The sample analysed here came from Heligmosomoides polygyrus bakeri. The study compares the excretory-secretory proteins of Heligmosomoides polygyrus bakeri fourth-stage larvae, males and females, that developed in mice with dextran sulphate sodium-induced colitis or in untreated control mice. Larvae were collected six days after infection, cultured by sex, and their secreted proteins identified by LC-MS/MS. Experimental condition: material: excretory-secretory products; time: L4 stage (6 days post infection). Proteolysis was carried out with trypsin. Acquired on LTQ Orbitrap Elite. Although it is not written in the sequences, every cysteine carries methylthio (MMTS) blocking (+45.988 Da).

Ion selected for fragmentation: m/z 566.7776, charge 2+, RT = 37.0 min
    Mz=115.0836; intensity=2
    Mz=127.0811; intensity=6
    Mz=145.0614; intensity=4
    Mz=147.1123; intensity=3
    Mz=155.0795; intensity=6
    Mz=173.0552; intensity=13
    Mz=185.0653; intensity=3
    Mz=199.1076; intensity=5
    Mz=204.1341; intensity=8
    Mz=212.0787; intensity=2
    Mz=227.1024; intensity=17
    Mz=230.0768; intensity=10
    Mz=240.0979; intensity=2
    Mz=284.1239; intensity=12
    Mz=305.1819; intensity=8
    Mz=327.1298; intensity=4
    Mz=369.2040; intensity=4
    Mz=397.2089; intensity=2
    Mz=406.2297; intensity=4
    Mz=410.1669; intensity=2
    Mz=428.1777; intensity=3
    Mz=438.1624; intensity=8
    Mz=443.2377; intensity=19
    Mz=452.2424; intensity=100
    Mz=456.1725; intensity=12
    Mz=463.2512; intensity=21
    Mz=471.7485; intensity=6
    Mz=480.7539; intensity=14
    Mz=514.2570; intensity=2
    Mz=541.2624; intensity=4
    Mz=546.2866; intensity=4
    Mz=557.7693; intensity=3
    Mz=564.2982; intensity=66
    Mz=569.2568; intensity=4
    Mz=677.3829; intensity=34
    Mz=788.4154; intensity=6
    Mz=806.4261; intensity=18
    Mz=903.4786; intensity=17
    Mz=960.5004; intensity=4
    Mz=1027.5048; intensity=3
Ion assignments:
145.0614: a2
147.1123: y1
173.0552: b2
199.1076: internal PE-CO
204.1341: y2
227.1024: internal PE
230.0768: b3
284.1239: internal GPE
305.1819: y3
327.1298: b4
397.2089: internal GPEI
406.2297: y4
428.1777: a5
438.1624: b5-H2O
443.2377: y9-H2O++
452.2424: y9++
456.1725: b5
463.2512: y5
471.7485: y10-H2O++
480.7539: y10++
541.2624: a6
546.2866: y6-H2O
557.7693: precursor-H2O++
564.2982: y6
569.2568: b6
677.3829: y7
788.4154: y8-H2O
806.4261: y8
903.4786: y9
960.5004: y10
Top candidate: DGGPEITGTTGK [99%]
Mods: none | Mass error: -0.1 ppm | Intensity explained: 93% | Backbone bonds with an ion: 10 of 11 | Species: Heligmosomoides polygyrus | Order taken from the database: D1-G2